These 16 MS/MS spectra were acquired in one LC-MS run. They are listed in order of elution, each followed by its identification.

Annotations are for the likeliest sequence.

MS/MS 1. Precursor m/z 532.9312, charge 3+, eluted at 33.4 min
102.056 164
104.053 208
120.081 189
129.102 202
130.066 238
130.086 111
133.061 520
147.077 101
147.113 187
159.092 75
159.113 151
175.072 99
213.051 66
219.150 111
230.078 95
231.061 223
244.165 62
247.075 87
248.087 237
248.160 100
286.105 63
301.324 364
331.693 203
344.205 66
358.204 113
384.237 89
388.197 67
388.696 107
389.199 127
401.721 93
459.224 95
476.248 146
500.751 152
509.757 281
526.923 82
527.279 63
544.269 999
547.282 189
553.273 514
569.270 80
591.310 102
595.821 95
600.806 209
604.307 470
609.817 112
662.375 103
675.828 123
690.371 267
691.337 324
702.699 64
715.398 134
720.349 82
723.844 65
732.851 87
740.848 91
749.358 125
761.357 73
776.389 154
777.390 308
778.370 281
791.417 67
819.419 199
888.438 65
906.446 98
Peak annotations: {"imm E": 102.056, "imm F": 120.081, "y1-H2O+": 129.102, "y1-NH3+": 130.086, "y1+": 147.113, "imm W": 159.092, "a2+": 219.150, "y2+": 248.160, "y4-NH3+": 459.224, "y4+": 476.248, "precursor-H2O+++": 526.923, "y5+": 547.282, "y6+": 604.307, "a5+": 662.375, "y12++": 675.828, "b5+": 690.371, "y7+": 691.337, "y13-NH3++": 740.848, "y13++": 749.358, "y8-NH3+": 761.357, "y8+": 778.370, "a6+": 791.417, "b6+": 819.419, "b7-H2O+": 888.438, "b7+": 906.446}
Putative peptide: VFRTWESSGANNTK [0.99]
Elemental formula: C69H105N21O23 | Matched intensity: 36% | From protein: 480-kDa ankyrinG (Ank3, W6PPR4) | Organism: Mus musculus

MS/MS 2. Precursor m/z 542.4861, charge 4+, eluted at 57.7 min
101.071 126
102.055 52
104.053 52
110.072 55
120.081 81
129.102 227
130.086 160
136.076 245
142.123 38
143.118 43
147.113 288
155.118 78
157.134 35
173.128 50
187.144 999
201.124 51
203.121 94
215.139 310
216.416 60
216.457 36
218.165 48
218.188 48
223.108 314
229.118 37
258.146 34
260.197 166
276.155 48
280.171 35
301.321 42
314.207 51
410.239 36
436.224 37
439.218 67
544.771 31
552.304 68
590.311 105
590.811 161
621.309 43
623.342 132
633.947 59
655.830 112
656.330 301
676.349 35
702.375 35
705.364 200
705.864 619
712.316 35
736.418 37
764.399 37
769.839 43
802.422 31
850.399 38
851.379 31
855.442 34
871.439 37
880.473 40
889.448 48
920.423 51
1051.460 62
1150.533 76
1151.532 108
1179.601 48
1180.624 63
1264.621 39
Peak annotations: {"imm Q": 101.071, "imm E": 102.055, "imm M": 104.053, "imm H": 110.072, "imm F": 120.081, "y1-H2O+": 129.102, "y1-NH3+": 130.086, "imm Y": 136.076, "y1+": 147.113, "a2+": 223.108, "y11++": 712.316, "y12++": 769.839, "y13++": 851.379}
Putative peptide: SYQSYDFFRHDNEEAMK [0.90]
Elemental formula: C95H131N25O32S | Matched intensity: 25%

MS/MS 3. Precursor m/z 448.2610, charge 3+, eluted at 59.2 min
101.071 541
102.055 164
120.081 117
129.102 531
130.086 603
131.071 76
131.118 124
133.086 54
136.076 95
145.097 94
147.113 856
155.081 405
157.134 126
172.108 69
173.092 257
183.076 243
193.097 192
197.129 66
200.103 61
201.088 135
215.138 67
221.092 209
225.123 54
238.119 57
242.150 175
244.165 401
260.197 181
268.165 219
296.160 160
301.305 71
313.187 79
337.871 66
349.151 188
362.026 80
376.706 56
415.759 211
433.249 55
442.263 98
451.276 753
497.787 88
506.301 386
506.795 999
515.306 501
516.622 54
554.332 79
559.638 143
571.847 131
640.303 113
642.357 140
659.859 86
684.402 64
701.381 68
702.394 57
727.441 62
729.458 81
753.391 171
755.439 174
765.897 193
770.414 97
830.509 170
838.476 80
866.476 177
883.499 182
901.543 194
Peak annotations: {"imm Q": 101.071, "a1+": 102.055, "y1-H2O+": 129.102, "y1-NH3+": 130.086, "y1+": 147.113, "int QA-CO": 172.108, "a2+": 173.092, "b2-H2O+": 183.076, "int QA": 200.103, "b2+": 201.088, "int IQ": 242.150, "y2+": 260.197, "b3-H2O+": 296.160, "int AIQ": 313.187, "y7++": 415.759, "y8++": 451.276, "y9-H2O++": 506.301, "y9-NH3++": 506.795, "y9++": 515.306, "y10++": 571.847, "y6+": 729.458, "y7+": 830.509, "y8+": 901.543}
Putative peptide: EAIQATARELLK [0.99]
Elemental formula: C58H103N17O19 | Matched intensity: 60%

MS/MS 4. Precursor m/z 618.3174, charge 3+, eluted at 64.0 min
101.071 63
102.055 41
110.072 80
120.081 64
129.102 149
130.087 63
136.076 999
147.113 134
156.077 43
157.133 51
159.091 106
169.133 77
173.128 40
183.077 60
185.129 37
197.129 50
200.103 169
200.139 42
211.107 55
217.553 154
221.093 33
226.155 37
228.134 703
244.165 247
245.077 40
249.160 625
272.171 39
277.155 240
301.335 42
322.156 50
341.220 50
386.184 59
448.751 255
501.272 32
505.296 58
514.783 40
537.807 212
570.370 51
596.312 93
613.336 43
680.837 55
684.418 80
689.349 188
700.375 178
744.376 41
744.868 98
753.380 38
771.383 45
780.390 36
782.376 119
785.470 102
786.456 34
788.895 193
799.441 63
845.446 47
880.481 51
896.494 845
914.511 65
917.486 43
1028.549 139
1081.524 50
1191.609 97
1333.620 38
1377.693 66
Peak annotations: {"imm Q": 101.071, "imm E": 102.055, "y1-H2O+": 129.102, "y1-NH3+": 130.087, "imm Y": 136.076, "y1+": 147.113, "int LA-CO": 157.133, "imm W": 159.091, "int LA": 185.129, "int AQ": 200.103, "y2-H2O+": 226.155, "y2+": 244.165, "a2+": 249.160, "b2+": 277.155, "int AQW": 386.184, "y8-H2O++": 448.751, "y9++": 514.783, "y5+": 570.370, "y10++": 596.312, "y11-NH3++": 680.837, "y6+": 684.418, "y11++": 689.349, "y12-H2O++": 744.376, "y12-NH3++": 744.868, "y12++": 753.380, "y13-NH3++": 780.390, "y7+": 785.470, "y13++": 788.895, "y14++": 845.446, "y8-H2O+": 896.494, "y8+": 914.511, "y9+": 1028.549, "y10+": 1191.609, "y11+": 1377.693}
Putative peptide: YLAQWYNETNGRIPK [0.99]
Elemental formula: C85H125N23O24 | Matched intensity: 68% | From protein: NEDD8-activating enzyme E1 regulatory subunit (Nae1, Q8VBW6) | Organism: Mus musculus

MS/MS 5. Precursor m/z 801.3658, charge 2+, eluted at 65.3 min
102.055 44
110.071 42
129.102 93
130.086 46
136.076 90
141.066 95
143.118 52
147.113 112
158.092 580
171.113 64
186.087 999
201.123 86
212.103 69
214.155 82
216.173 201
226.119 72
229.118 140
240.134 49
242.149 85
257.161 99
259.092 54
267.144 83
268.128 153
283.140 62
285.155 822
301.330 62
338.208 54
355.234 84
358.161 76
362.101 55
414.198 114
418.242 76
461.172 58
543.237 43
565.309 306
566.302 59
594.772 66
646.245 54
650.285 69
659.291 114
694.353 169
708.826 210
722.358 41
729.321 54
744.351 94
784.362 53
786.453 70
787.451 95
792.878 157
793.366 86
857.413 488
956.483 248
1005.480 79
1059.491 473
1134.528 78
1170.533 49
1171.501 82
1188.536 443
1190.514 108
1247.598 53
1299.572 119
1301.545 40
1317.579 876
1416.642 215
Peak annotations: {"imm E": 102.055, "y1-H2O+": 129.102, "y1-NH3+": 130.086, "imm Y": 136.076, "int AV-CO": 143.118, "y1+": 147.113, "a2+": 158.092, "int AV": 171.113, "b2+": 186.087, "int VE-CO": 201.123, "int VE": 229.118, "a3+": 257.161, "int EE": 259.092, "b3-H2O+": 267.144, "b3-NH3+": 268.128, "b3+": 285.155, "int VEE": 358.161, "int EEC": 362.101, "b4+": 414.198, "y3+": 418.242, "int VEEC": 461.172, "b5+": 543.237, "y4+": 565.309, "y9++": 594.772, "b6+": 646.245, "y10-H2O++": 650.285, "y10++": 659.291, "y5+": 694.353, "y11++": 708.826, "y12++": 744.351, "y6+": 857.413, "y7+": 956.483, "y8+": 1059.491, "y9-H2O+": 1170.533, "y9-NH3+": 1171.501, "y9+": 1188.536, "y10-H2O+": 1299.572, "y10+": 1317.579, "y11+": 1416.642}
Putative peptide: NAVEECVYEFRDK [0.99]
Elemental formula: C69H104N18O24S | Matched intensity: 81% | From protein: Heat shock protein 105 kDa (Hsph1, Q61699) | Organism: Mus musculus

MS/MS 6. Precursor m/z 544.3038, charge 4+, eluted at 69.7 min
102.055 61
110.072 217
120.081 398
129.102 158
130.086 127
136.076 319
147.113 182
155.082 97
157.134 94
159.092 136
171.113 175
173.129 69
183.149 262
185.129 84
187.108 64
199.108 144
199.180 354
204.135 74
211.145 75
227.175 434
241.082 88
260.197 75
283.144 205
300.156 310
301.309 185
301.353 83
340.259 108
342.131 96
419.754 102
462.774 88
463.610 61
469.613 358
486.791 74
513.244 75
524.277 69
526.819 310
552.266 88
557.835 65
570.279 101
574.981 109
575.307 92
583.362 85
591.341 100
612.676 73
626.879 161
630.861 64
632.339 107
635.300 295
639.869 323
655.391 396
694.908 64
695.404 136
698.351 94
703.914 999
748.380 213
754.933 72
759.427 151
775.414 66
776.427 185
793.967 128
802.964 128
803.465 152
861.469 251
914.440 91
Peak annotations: {"a1+": 102.055, "y1-H2O+": 129.102, "y1-NH3+": 130.086, "y1+": 147.113, "b2-H2O+": 241.082, "b3-H2O+": 342.131, "y7++": 419.754, "y13+++": 469.613, "y9++": 526.819, "b5-H2O+": 552.266, "b5+": 570.279, "y10++": 583.362, "y11++": 626.879, "y12++": 655.391, "y13-H2O++": 694.908, "y13-NH3++": 695.404, "y13++": 703.914, "y15-H2O++": 793.967, "y15++": 802.964, "y15++ isotope": 803.465}
Putative peptide: EETPIPTPGSITIPRPQGRK [0.90]
Elemental formula: C95H160N28O30 | Matched intensity: 37%

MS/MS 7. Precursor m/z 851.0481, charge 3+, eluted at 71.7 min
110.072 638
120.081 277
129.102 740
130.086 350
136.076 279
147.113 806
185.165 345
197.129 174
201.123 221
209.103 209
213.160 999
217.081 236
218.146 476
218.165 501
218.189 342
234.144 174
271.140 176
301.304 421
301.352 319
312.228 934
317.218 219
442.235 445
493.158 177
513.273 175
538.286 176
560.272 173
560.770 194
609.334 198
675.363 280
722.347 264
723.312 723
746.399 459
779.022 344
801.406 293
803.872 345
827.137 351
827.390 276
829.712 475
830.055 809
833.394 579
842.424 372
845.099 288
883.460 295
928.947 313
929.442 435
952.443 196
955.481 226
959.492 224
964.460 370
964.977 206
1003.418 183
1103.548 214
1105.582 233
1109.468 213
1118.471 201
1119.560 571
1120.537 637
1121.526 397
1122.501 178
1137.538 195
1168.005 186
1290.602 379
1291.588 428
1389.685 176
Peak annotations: {"imm H": 110.072, "y1-H2O+": 129.102, "y1-NH3+": 130.086, "imm Y": 136.076, "y1+": 147.113, "y2-NH3+": 201.123, "b2+": 217.081, "y2+": 218.146, "y3+": 317.218, "y8++": 442.235, "b4+": 493.158, "y10++": 513.273, "y6+": 675.363, "y14++": 722.347, "y7+": 746.399, "y21+++": 779.022, "y15++": 803.872, "precursor-CH4SO+++": 829.712, "y8+": 883.460, "y17++": 928.947, "y17++ isotope": 929.442, "y18-H2O++": 955.481, "y18++": 964.460}
Putative peptide: SEM[+15.9949]EMAHLYSLCDAAHAQTEVAK [0.95]; alternatively SEMEM[+15.9949]AHLYSLCDAAHAQTEVAK [0.05]
Elemental formula: C106H167N29O38S3 | Matched intensity: 38%

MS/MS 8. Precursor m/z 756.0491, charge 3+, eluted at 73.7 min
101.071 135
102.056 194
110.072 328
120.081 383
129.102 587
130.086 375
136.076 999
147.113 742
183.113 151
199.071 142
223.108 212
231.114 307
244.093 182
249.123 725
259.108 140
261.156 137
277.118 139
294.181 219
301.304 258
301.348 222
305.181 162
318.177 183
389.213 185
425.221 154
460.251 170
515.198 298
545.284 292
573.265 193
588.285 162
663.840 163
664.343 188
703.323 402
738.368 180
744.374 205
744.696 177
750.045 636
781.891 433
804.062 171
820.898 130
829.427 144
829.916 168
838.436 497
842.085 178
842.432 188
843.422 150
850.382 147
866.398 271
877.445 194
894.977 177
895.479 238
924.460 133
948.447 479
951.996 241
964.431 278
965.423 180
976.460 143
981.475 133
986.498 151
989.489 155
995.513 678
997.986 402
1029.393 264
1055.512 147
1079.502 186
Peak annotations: {"a1+": 102.056, "imm F": 120.081, "y1-H2O+": 129.102, "y1-NH3+": 130.086, "y1+": 147.113, "a2+": 249.123, "b2-H2O+": 259.108, "b2+": 277.118, "y3+": 305.181, "y9++": 545.284, "b5-H2O+": 573.265, "y13++": 738.368, "precursor-H2O+++": 750.045, "y14++": 781.891, "y15-H2O++": 829.427, "y15-NH3++": 829.916, "y15++": 838.436, "y16++": 894.977, "y16++ isotope": 895.479, "y17++": 951.996, "b17++": 981.475, "y18-H2O++": 986.498, "y18++": 995.513}
Putative peptide: EFSNLISLGTDRRLDEDSAK [0.90]
Elemental formula: C95H156N28O36 | Matched intensity: 45% | From protein: Liprin-alpha-3 (Ppfia3, P60469) | Organism: Mus musculus

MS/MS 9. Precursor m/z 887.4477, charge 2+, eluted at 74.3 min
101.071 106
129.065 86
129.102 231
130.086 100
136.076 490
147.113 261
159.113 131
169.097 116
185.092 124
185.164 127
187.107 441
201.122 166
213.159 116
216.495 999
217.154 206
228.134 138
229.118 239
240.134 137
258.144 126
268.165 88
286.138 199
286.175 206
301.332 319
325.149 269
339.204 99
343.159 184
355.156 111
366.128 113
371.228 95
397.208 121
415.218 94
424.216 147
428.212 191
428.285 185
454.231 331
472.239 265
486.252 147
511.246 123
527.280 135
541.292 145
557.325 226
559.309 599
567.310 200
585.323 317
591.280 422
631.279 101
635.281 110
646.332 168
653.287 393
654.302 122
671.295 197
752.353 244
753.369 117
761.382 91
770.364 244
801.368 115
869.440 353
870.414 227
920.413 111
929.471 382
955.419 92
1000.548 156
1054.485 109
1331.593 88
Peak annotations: {"imm Q": 101.071, "a2+": 159.113, "b2-H2O+": 169.097, "b2+": 187.107, "y2+": 217.154, "int GIS-H2O": 240.134, "int GIS": 258.144, "b3-H2O+": 268.165, "int VEG": 286.138, "b3+": 286.175, "int PSGT": 343.159, "b4-H2O+": 397.208, "b4+": 415.218, "b5-H2O+": 454.231, "b5+": 472.239, "y6-H2O+": 541.292, "a6+": 557.325, "y6+": 559.309, "b6-H2O+": 567.310, "b6+": 585.323, "b9-H2O+": 869.440, "b9-NH3+": 870.414}
Putative peptide: SVVEGISSQPGSSPSGTVV [0.90]
Elemental formula: C74H124N20O30 | Matched intensity: 37% | From protein: Dystrophia myotonica WD repeat-containing protein (Dmwd, Q08274) | Organism: Mus musculus

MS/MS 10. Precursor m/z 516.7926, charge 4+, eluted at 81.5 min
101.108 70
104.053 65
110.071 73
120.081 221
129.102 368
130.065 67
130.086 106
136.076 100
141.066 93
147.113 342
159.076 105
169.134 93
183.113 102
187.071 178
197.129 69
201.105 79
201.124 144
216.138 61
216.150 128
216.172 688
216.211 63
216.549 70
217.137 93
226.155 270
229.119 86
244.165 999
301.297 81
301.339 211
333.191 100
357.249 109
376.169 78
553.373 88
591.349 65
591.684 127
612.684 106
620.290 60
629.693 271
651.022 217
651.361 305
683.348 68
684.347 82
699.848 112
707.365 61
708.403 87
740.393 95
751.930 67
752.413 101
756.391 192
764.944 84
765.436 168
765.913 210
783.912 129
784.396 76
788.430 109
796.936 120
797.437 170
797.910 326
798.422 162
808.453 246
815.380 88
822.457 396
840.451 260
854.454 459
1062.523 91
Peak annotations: {"imm K": 101.108, "imm M": 104.053, "y1-H2O+": 129.102, "y1-NH3+": 130.086, "y1+": 147.113, "a2+": 201.124, "y2-H2O+": 226.155, "b2+": 229.119, "y2+": 244.165, "y3+": 357.249, "y5+": 553.373, "y15+++": 612.684, "y16+++": 651.022, "y16+++ isotope": 651.361, "b12++": 756.391, "b14++": 854.454}
Putative peptide: LDDM[+15.9949]INRPRWVVPVLPK [0.90]
Elemental formula: C94H154N26O24S | Matched intensity: 37% | From protein: Ubiquitin carboxyl-terminal hydrolase 9X (Usp9x, P70398) | Organism: Mus musculus

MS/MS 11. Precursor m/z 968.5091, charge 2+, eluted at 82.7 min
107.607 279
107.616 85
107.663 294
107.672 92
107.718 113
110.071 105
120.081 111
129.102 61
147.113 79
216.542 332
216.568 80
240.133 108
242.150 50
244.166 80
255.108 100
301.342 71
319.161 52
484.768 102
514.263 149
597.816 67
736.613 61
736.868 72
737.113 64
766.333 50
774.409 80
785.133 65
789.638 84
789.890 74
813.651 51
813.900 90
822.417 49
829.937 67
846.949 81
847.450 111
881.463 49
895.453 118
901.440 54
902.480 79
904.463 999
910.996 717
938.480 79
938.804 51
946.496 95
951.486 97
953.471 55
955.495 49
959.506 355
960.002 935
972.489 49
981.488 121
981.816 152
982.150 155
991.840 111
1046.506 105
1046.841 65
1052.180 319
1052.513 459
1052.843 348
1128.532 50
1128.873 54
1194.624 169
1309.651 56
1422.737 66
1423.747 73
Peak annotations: {"imm F": 120.081, "y1-H2O+": 129.102, "y1+": 147.113, "b2-NH3+": 255.108, "b4+": 514.263, "b6+": 774.409, "y7+": 822.417, "b14++": 829.937, "b15++": 895.453, "y15-NH3++": 902.480, "y15++": 910.996, "precursor-H2O++": 959.506, "precursor-NH3++": 960.002, "y11+": 1309.651, "y12+": 1422.737, "y12+ isotope": 1423.747}
Putative peptide: DRIEIFPSRMAQTIMK [0.90]
Elemental formula: C84H142N24O24S2 | Matched intensity: 33% | From protein: V-type proton ATPase subunit D (Atp6v1d, P57746) | Organism: Mus musculus

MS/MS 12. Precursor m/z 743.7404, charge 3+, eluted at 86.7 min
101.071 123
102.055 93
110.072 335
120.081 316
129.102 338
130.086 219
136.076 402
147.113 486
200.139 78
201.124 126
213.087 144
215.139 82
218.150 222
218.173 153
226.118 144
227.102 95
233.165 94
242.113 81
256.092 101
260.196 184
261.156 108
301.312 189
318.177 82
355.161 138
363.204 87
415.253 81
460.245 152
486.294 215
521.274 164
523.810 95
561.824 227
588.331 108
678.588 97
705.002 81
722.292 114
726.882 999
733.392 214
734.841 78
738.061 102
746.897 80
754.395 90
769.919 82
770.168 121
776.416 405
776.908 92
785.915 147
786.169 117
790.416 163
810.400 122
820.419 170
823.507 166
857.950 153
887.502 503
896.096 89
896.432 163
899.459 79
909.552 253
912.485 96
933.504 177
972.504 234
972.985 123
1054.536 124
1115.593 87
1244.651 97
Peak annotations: {"imm Q": 101.071, "imm E": 102.055, "imm H": 110.072, "imm F": 120.081, "y1-H2O+": 129.102, "y1-NH3+": 130.086, "y1+": 147.113, "b3-H2O+": 242.113, "y2+": 260.196, "b10++": 523.810, "b11++": 588.331, "precursor-NH3+++": 738.061, "b14-H2O++": 746.897, "b9+": 909.552, "b17-H2O++": 912.485}
Putative peptide: GTTLPRIAVHETSFMISQLK [0.90]
Elemental formula: C99H165N27O29S | Matched intensity: 26% | From protein: Stromal interaction molecule 2 (Stim2, P83093) | Organism: Mus musculus

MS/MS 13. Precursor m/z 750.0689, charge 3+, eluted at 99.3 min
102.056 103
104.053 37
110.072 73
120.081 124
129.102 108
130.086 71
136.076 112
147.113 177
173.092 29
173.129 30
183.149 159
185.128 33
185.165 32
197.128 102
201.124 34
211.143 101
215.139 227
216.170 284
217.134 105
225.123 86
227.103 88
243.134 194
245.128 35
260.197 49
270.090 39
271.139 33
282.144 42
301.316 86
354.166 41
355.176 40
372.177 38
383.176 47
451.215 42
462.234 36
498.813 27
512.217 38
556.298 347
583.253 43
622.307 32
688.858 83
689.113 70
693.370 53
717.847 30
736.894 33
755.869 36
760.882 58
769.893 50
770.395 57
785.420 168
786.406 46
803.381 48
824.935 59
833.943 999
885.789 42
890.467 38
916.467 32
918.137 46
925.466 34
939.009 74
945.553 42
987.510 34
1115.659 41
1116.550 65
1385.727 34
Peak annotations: {"a1+": 102.056, "y1-H2O+": 129.102, "y1-NH3+": 130.086, "y1+": 147.113, "int PL-CO": 183.149, "int PL": 211.143, "a2+": 215.139, "b2-H2O+": 225.123, "int EP": 227.103, "b2+": 243.134, "int PPS": 282.144, "b3-H2O+": 354.166, "b3+": 372.177, "b4-H2O+": 451.215, "y3+": 462.234, "y11++": 693.370, "y12++": 736.894, "y13++": 785.420, "y14-H2O++": 824.935, "y14++": 833.943, "y16++": 939.009, "y11+": 1385.727}
Putative peptide: ELEPLPPSPLELRSVEWEK [0.90]
Elemental formula: C103H162N24O32 | Matched intensity: 52% | From protein: Adhesion G protein-coupled receptor B1 (Adgrb1, Q3UHD1) | Organism: Mus musculus

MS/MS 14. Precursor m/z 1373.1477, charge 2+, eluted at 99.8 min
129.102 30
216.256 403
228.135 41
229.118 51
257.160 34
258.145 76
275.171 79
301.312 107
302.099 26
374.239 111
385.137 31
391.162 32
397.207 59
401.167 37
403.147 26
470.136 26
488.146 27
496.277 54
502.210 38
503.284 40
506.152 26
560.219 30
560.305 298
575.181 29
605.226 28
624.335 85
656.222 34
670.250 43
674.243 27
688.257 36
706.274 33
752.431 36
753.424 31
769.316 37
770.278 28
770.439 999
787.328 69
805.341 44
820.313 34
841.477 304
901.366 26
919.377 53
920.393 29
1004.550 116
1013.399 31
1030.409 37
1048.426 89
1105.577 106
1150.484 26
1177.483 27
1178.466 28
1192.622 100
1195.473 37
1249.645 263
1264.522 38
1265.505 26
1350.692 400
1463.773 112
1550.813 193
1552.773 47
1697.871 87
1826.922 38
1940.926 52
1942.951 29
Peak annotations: {"y1-H2O+": 129.102, "int LN": 228.135, "b2+": 229.118, "y2-H2O+": 257.160, "a3+": 258.145, "y2+": 275.171, "int EGD": 302.099, "y3+": 374.239, "int NEF": 391.162, "int PIGE": 397.207, "b4+": 401.167, "int EGDT": 403.147, "int PIGEV": 496.277, "b5+": 502.210, "y4+": 503.284, "y5+": 560.305, "b6+": 605.226, "int PIGEVQ": 624.335, "b7-H2O+": 674.243, "y7-H2O+": 752.431, "y7-NH3+": 753.424, "y7+": 770.439, "b8-H2O+": 787.328, "b8+": 805.341, "y8+": 841.477, "b9-H2O+": 901.366, "b9+": 919.377, "y9+": 1004.550, "b10-H2O+": 1030.409, "b10+": 1048.426, "y10+": 1105.577, "b11-H2O+": 1177.483, "b11-NH3+": 1178.466, "y11+": 1192.622, "y12+": 1249.645, "b12-H2O+": 1264.522, "b12-NH3+": 1265.505, "y13+": 1350.692, "y14+": 1463.773, "y15+": 1550.813, "y16+": 1697.871, "y17+": 1826.922}
Putative peptide: VEGDTCSLNEFSITGSTYAPIGEVQK [0.99]
Elemental formula: C118H185N29O44S | Matched intensity: 79% | From protein: Sarcoplasmic/endoplasmic reticulum calcium ATPase 2 (Atp2a2, O55143) | Organism: Mus musculus

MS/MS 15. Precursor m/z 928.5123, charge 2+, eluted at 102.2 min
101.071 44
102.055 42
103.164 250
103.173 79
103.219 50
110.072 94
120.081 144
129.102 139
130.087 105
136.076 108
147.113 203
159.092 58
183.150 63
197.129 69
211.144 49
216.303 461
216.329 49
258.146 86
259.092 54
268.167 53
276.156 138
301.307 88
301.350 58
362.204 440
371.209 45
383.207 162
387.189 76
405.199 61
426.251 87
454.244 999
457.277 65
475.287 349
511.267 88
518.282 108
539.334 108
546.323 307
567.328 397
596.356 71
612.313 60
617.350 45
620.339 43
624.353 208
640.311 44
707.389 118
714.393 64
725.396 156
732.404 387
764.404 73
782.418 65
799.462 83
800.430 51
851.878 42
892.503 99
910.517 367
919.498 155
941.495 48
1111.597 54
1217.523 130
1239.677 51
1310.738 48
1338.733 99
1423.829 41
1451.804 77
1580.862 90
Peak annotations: {"imm Q": 101.071, "a1+": 102.055, "y1-H2O+": 129.102, "y1-NH3+": 130.087, "y1+": 147.113, "y2-H2O+": 258.146, "b2+": 259.092, "y2+": 276.156, "y3-H2O+": 387.189, "y3+": 405.199, "y4+": 518.282, "y5+": 617.350, "b12++": 620.339, "b15-NH3++": 782.418, "y15++": 799.462, "precursor-H2O++": 919.498, "b8+": 941.495, "b10+": 1111.597, "b12+": 1239.677, "a13+": 1310.738, "b13+": 1338.733, "a14+": 1423.829, "b14+": 1451.804, "b15+": 1580.862}
Putative peptide: EEVSQLVRGLGAVLEEK [0.98]
Elemental formula: C80H138N22O28 | Matched intensity: 23% | From protein: Tripartite motif-containing protein 46 (Trim46, Q7TNM2) | Organism: Mus musculus

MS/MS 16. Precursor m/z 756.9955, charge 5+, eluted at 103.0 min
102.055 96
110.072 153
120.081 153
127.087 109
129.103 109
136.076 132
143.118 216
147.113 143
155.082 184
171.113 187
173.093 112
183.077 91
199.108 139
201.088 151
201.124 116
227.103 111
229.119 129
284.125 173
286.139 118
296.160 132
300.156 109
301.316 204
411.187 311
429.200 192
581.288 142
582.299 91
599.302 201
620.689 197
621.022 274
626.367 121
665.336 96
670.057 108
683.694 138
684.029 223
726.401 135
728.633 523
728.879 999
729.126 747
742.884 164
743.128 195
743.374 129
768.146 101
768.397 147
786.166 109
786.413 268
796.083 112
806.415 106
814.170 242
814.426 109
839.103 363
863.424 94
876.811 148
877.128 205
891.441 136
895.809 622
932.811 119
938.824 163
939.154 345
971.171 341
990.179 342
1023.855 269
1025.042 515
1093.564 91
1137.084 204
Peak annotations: {"a1+": 102.055, "imm H": 110.072, "a2+": 173.093, "b2-H2O+": 183.077, "b2+": 201.088, "int GPE": 284.125, "int DLG": 286.139, "b3-H2O+": 296.160, "int ALD": 300.156, "b4-H2O+": 411.187, "b4+": 429.200, "b6-H2O+": 581.288, "b6+": 599.302, "y11++": 626.367, "y18+++": 683.694, "y18+++ isotope": 684.029, "y13++": 726.401, "y21+++": 796.083, "y22+++": 839.103, "y23+++": 876.811, "y24+++": 895.809, "y25+++": 938.824, "y25+++ isotope": 939.154, "y26+++": 971.171, "y27+++": 990.179, "y28+++": 1023.855, "y18++": 1025.042, "y19++": 1093.564, "y20++": 1137.084}
Putative peptide: EALDLGITGPEGIEISHPEELEAEATHRVITIANR [0.90]
Elemental formula: C163H266N46O57 | Matched intensity: 46% | From protein: Dihydropyrimidinase-related protein 5 (Dpysl5, Q9EQF6) | Organism: Mus musculus

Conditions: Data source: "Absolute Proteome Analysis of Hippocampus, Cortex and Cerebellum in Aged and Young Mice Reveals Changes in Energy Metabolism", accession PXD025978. Origin (species): Mus musculus. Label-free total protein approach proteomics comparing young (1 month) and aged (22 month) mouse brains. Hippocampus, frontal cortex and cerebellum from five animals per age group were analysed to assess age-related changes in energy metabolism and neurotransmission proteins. Sample conditions: strain: C57BL/10J; extract: SDS lysate, MED FASP LysC and trypsin digest. Digestion enzyme: trypsin. Precursors were fragmented using HCD; instrument: Q Exactive HF.